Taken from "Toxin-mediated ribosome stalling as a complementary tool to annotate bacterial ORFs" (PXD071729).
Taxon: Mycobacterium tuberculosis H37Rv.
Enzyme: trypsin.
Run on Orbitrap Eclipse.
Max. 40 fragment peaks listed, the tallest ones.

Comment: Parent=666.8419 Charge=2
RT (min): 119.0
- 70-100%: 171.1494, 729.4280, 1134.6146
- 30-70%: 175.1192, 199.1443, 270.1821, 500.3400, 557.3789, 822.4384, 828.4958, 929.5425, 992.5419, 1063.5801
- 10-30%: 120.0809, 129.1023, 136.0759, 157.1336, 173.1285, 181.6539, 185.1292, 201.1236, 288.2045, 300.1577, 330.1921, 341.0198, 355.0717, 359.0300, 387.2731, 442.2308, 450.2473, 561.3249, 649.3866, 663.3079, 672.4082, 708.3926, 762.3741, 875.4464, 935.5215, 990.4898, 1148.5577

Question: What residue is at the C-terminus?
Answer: R (arginine).

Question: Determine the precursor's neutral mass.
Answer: First m/z − 1.00728, then × 2: 1331.669 Da.

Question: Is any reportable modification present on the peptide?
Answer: No reportable modification.

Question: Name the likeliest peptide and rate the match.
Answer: ALSADIVGMHYR
ID confidence: 0.99
Other contenders: none in contention

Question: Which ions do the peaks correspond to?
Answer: 136.0759: immonium Y, 157.1336: a2, 175.1192: y1, 185.1292: b2, 663.3079: y5, 762.3741: y6, 875.4464: y7, 990.4898: y8, 1148.5577: y10
Apparently also in the isolation window: VVAAGLNFSDVLK, 2+, precursor 666.88. Ions: 199.1443: b2, 270.1821: b3, 561.3249: y5, 708.3926: y6, 822.4384: y7, 935.5215: y8, 992.5419: y9, 1063.5801: y10, 1134.6146: y11